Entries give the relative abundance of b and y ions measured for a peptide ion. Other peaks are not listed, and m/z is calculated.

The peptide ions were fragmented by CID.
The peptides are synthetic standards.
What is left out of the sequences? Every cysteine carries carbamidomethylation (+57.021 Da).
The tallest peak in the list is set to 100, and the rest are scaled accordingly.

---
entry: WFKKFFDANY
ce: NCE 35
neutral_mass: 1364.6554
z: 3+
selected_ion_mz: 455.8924
mzs: [182.081,296.124,334.155,367.161,369.210,462.250,482.188,500.258,516.761,535.777,590.295,590.345,592.798,629.257,737.413,776.325,884.482,999.509,1070.546]
intensities: [5,1,1,1,1,1,1,1,1,1,3,3,100,1,1,1,1,1,1]
annotation: ["y1","y2","b2","y3","b5^2","b3","y4","b7^2","y8^2","b8^2","y9^2","b4","b9^2","y5","b5","y6","b6","b7","b8"]

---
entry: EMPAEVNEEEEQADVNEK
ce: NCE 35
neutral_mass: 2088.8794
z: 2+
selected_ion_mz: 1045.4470
mzs: [358.143,390.198,429.180,489.267,558.223,604.294,657.291,660.284,675.331,766.839,771.334,803.389,831.360,866.879,900.377,915.405,932.432,1029.419,1061.475,1158.462,1190.517,1287.505,1319.560,1415.563,1433.603,1486.600,1532.671,1601.627,1661.714,1700.696,1732.751,1814.739,1829.804,1943.781]
intensities: [1,6,1,5,1,9,4,1,8,1,1,5,1,1,2,100,6,2,6,2,5,2,4,3,15,3,6,2,1,3,1,1,1,1]
annotation: ["b3","y3","b4","y4","b5","y5","b6","y11^2","y6","y13^2","b7","y7","y14^2","y15^2","b8","y16^2","y8","b9","y9","b10","y10","b11","y11","b12","y12","b13","y13","b14","y14","b15","y15","b16","y16","b17"]

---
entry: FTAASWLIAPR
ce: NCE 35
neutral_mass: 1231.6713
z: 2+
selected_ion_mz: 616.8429
mzs: [175.119,249.123,272.172,285.192,320.160,343.209,378.232,391.198,421.748,456.293,457.266,478.230,492.785,543.309,569.377,664.309,755.456,777.393,842.488,890.477,913.525,961.514,984.562,1058.567,1085.610]
intensities: [2,7,51,1,3,100,1,9,1,47,8,6,2,3,35,8,28,14,38,38,14,29,26,1,1]
annotation: ["y1","b2","y2","y5^2","b3","y3","y6^2","b4","y7^2","y4","y8^2","b5","y9^2","y10^2","y5","b6","y6","b7","y7","b8","y8","b9","y9","b10","y10"]

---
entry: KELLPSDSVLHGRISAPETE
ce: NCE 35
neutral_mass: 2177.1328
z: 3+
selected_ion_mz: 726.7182
mzs: [249.108,258.145,371.229,378.151,435.732,475.203,484.313,485.266,541.808,546.241,548.773,581.366,605.315,610.338,633.273,638.848,654.849,668.398,698.365,716.899,746.357,755.878,773.441,783.425,799.394,816.957,847.921,852.476,870.457,901.002,902.458,904.463,959.479,961.005,965.523,969.525,1025.526,1082.609,1096.538,1209.622,1219.668,1276.690,1308.691,1395.723,1432.791,1510.750,1597.782,1632.907,1694.834]
intensities: [7,4,3,1,1,34,10,3,1,7,11,1,4,9,2,5,1,2,13,3,1,1,8,8,2,18,66,100,2,4,4,17,16,27,49,7,64,8,10,3,1,1,1,1,1,1,1,1,1]
annotation: ["y2","b2","b3","y3","b8^2","y4","b4","b9^2","b10^2","y5","y10^2","b5","y11^2","b11^2","y6","b12^2","y12^2","b6","y13^2","b13^2","y7","y14^2","b14^2","b7","y15^2","b15^2","y16^2","b16^2","b8","b17^2","y8","y17^2","y9","y18^2","b18^2","b9","y19^2","b10","y10","y11","b11","b12","y12","y13","b13","y14","y15","b15","y16"]

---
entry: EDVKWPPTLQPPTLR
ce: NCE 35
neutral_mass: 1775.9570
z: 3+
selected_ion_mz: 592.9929
mzs: [175.119,195.129,243.655,245.077,288.203,292.182,329.663,344.145,356.211,378.190,389.251,412.753,426.716,463.277,472.240,477.240,486.303,511.803,533.782,560.330,583.356,597.811,646.338,653.369,658.320,711.415,717.417,755.372,766.951,801.930,824.464,824.499,852.425,925.547,953.473,1022.599,1066.557,1119.652,1194.615,1305.731]
intensities: [1,1,3,1,1,32,1,1,5,1,1,5,1,1,2,1,9,5,11,18,100,1,2,8,6,20,7,2,6,1,3,3,2,1,3,1,4,1,4,1]
annotation: ["y1","y3^2","y4^2","b2","y2","y5^2","b5^2","b3","y6^2","b6^2","y3","y7^2","b7^2","y8^2","b4","b8^2","y4","y9^2","b9^2","y10^2","y5","b10^2","b11^2","y11^2","b5","y6","y12^2","b6","y13^2","b14^2","y14^2","y7","b7","y8","b8","y9","b9","y10","b10","y11"]

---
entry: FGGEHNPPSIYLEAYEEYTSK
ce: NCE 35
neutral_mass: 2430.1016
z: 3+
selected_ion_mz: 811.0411
mzs: [234.145,262.119,314.153,335.193,391.161,418.688,460.206,462.204,495.724,498.256,518.746,528.220,560.246,600.278,616.788,627.298,642.263,656.820,698.319,721.341,739.316,754.861,756.341,756.859,798.377,836.369,838.391,846.904,895.430,902.912,919.404,923.401,967.434,990.441,1036.485,1048.965,1085.502,1099.489,1119.484,1143.005,1199.548,1232.568,1312.632,1395.631,1441.675,1508.716,1512.712,1675.775,1692.800]
intensities: [2,1,1,13,1,1,1,1,1,29,5,1,3,23,7,29,10,39,13,65,7,1,100,100,1,1,29,1,8,22,84,2,54,49,17,47,3,38,40,13,14,8,5,3,1,1,1,1,1]
annotation: ["y2","b3","y5^2","y3","b4","b8^2","y7^2","b9^2","y8^2","y4","b10^2","b5","y9^2","b11^2","y10^2","y5","b6","b12^2","y11^2","b13^2","b7","y12^2","y6","b14^2","y13^2","b8","b15^2","y14^2","y15^2","b16^2","y7","b9","b17^2","y8","b10","b18^2","y18^2","b19^2","y9","b20^2","b11","y10","b12","y11","b13","y12","b14","b15","y14"]

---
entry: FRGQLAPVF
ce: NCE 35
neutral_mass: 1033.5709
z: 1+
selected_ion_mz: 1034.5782
mzs: [304.177,361.198,362.207,433.245,489.257,546.329,602.341,673.378,674.387,731.409,770.431,869.499,887.510]
intensities: [4,4,9,5,6,1,11,32,1,2,3,38,100]
annotation: ["b2","b3","y3","y4","b4","y5","b5","b6","y6","y7","b7","b8","y8"]

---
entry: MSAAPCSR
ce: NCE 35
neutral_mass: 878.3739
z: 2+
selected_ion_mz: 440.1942
mzs: [175.119,219.080,260.121,262.151,290.117,331.158,361.154,374.674,422.182,458.207,519.234,590.271,618.237,661.309,705.269,748.341]
intensities: [14,11,4,2,12,8,33,4,100,3,61,15,3,22,8,10]
annotation: ["y1","b2","y4^2","y2","b3","y6^2","b4","y7^2","y3","b5","y4","y5","b6","y6","b7","y7"]

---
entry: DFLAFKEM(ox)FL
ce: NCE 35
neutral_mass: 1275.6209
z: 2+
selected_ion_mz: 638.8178
mzs: [263.103,279.170,342.175,376.187,426.206,426.219,447.224,451.228,499.736,507.770,555.248,573.270,581.304,594.292,683.343,722.387,830.412,851.430,901.449,998.465,1014.533,1145.534,1161.601]
intensities: [21,20,1,30,5,5,36,2,11,27,10,51,8,43,42,5,100,7,71,51,21,11,1]
annotation: ["b2","y2","y5^2","b3","y3","b7^2","b4","y7^2","b8^2","y8^2","y4","b9^2","y9^2","b5","y5","b6","y6","b7","y7","b8","y8","b9","y9"]

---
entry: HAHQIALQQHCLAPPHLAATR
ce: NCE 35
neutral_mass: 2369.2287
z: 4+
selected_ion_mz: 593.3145
mzs: [174.106,175.119,196.440,209.103,220.119,223.466,255.817,257.814,266.166,276.167,288.168,294.156,300.500,311.847,329.675,334.696,343.186,346.162,347.204,349.542,383.222,386.217,402.885,418.241,431.748,442.216,448.572,450.246,467.267,474.221,479.910,491.258,503.590,514.275,531.325,535.940,568.291,571.639,582.805,587.305,603.824,613.978,633.012,651.672,658.342,662.820,668.384,675.699,699.030,719.362,721.385,732.713,736.383,754.881,765.437,771.426,800.412,803.407,856.954,862.489,892.473,899.485,920.463,933.526,949.015,1012.523,1013.044,1027.543,1046.611,1081.574,1098.566,1164.602,1206.641,1508.754]
intensities: [1,1,1,12,1,1,1,1,3,3,1,5,2,1,5,8,2,1,4,1,5,4,2,27,41,5,8,4,4,4,12,5,19,8,40,7,6,10,8,10,5,32,6,19,5,5,8,15,3,11,100,4,2,67,13,5,2,6,3,15,5,3,2,3,9,2,7,2,2,1,1,1,1,1]
annotation: ["y3^2","y1","b5^3","b2","b6^3","y6^3","y7^3","b7^3","y5^2","y2","y8^3","b5^2","b8^3","y9^3","b6^2","y6^2","b9^3","b3","y3","y10^3","y7^2","b7^2","y11^3","y4","y8^2","b11^3","y12^3","b8^2","y9^2","b4","b12^3","y13^3","b13^3","b9^2","y5","b14^3","b15^3","y15^3","b10^2","b5","y11^2","b16^3","y17^3","b17^3","b6","b11^2","y6","y18^3","b19^3","b12^2","y19^3","b20^3","y13^2","b13^2","y7","b7","y14^2","b14^2","y15^2","y8","y16^2","b8","b16^2","y9","y17^2","b18^2","y18^2","b9","y10","y19^2","b20^2","b10","y11","b13"]

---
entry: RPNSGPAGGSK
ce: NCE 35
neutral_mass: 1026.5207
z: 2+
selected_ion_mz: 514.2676
mzs: [147.113,210.116,234.145,254.161,291.166,348.188,368.204,369.188,397.699,419.225,436.217,441.215,455.236,516.278,573.299,609.310,660.331,680.347,737.369,774.374,794.390,871.427,881.422]
intensities: [5,1,17,19,15,41,18,17,13,15,13,23,13,1,21,8,14,65,39,17,60,38,100]
annotation: ["y1","y5^2","y2","b2","y3","y4","b3","b8^2","b9^2","y5","y10^2","b10^2","b4","y6","y7","b6","y8","b7","b8","y9","b9","y10","b10"]